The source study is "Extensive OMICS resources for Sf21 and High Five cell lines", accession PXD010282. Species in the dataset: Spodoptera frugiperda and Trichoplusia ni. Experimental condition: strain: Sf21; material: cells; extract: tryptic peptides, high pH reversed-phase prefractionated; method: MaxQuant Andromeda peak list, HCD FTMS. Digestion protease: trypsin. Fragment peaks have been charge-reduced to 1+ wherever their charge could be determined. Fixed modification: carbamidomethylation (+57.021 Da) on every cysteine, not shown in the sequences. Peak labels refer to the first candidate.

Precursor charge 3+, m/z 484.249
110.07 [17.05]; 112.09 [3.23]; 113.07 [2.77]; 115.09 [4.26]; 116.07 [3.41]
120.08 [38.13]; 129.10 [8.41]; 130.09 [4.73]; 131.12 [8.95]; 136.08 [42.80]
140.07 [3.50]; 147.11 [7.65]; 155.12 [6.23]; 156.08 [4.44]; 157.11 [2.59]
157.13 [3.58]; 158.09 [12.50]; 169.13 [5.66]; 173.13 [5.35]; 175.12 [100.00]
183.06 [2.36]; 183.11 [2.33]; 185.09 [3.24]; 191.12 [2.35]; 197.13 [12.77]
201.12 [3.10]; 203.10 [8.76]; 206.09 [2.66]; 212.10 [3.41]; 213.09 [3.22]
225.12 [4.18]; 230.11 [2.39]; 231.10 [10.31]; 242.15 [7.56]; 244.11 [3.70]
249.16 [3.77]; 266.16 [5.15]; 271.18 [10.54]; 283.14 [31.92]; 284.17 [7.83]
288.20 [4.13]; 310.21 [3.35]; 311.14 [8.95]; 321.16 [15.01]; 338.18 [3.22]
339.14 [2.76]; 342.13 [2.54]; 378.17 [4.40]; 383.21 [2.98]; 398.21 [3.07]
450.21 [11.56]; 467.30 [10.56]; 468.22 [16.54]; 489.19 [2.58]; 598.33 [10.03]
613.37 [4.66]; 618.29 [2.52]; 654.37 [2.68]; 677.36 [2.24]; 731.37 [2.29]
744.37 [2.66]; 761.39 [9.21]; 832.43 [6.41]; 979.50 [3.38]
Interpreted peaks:
* 147.11 = y(1)+ +K
* 284.17 = y(2)+ +H
* 398.21 = y(3)+ +N
* 598.33 = y(5)+ +LS
* 761.39 = y(6)+ +Y
* 832.43 = y(7)+ +A
* 979.50 = y(8)+ +F
* 242.15 = b(2)+ +IQ
* 129.10 = y(1)-H2O+
* 130.09 = y(1)-NH3+
* 266.16 = y(2)-H2O+
* 468.22 = y(4)-NH3+
* 744.37 = y(6)-NH3+
* 225.12 = b(2)-NH3+
* 339.14 = internal-SNH
* 378.17 = internal-TEF
* 110.07 = imm(H)
* 120.08 = imm(F)
* 136.08 = imm(Y)
Assignment: IQTEFAYLSNHK - 0.99
Calculated mass: 1449.7252 Da; Explained intensity: 36%; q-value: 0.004